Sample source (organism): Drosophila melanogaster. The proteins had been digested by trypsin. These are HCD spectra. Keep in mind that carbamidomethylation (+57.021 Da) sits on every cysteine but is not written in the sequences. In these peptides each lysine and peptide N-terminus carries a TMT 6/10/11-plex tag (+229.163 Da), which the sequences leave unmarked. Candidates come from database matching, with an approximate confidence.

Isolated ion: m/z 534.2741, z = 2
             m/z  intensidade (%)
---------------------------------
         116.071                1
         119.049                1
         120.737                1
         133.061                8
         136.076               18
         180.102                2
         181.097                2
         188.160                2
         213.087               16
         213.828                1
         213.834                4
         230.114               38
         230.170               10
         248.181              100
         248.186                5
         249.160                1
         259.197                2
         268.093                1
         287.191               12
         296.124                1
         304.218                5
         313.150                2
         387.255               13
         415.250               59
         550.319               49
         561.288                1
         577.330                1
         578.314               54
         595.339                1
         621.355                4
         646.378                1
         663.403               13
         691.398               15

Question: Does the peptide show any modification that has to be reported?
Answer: Yes. Reportable: oxidation on M5.

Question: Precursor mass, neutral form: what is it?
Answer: 1066.534 Da, calculated as (m/z − 1.00728) × 2.

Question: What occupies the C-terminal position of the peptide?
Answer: N, asparagine.

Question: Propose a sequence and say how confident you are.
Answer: GQYLM(ox)PN (confidence 99%)

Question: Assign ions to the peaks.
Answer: [(415.250, "b2"), (578.314, "b3"), (550.319, "a3"), (230.114, "y2"), (136.076, "imm(Y)"), (213.087, "y2-NH3"), (691.398, "b4"), (387.255, "a2"), (663.403, "a4"), (287.191, "b1"), (230.170, "intact tag"), (133.061, "y1"), (259.197, "a1"), (313.150, "y3-CH4SO"), (561.288, "b3-NH3")]

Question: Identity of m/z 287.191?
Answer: Assignment for m/z 287.191: b1, i.e. the first residue (G), charge 1+.

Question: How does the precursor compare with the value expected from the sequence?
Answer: With a calculated m/z of 534.2733, the error comes to +1.5 ppm.

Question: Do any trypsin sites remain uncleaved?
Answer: Zero missed sites.

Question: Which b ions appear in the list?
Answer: b1, b2, b3 and b4.